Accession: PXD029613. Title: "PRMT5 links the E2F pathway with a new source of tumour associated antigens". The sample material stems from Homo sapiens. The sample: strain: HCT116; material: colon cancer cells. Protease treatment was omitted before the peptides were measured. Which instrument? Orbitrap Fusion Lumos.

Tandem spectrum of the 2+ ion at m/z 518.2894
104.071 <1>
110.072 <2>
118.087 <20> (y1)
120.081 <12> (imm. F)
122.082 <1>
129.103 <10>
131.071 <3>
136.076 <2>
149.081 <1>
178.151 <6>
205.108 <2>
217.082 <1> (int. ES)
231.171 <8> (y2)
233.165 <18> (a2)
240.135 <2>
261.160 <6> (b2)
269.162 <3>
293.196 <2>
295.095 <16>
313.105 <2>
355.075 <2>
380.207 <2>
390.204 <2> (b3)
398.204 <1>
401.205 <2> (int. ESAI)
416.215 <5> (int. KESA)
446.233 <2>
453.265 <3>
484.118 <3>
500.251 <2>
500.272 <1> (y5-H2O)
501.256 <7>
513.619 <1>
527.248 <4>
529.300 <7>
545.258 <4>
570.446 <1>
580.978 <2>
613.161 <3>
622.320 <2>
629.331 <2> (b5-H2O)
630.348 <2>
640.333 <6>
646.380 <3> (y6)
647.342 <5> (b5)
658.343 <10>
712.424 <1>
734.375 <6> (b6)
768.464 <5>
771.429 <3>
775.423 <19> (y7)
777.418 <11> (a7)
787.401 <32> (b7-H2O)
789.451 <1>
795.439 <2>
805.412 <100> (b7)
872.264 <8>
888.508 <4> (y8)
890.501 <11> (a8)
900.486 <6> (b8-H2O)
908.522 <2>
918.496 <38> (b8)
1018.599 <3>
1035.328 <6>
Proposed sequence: FLEKESAIV
ID confidence: confident, 99%
PTMs: none
Formula: C48H78N10O15
Calculated mass: 1034.5648 Da
Intensity explained: 68%
Cleavages seen: 7 of 8
Source protein: Nitric oxide synthase-interacting protein (NOSIP, Q9Y314)
Residues: 114-122
Species: Homo sapiens
Measured neutral mass: 1034.564 Da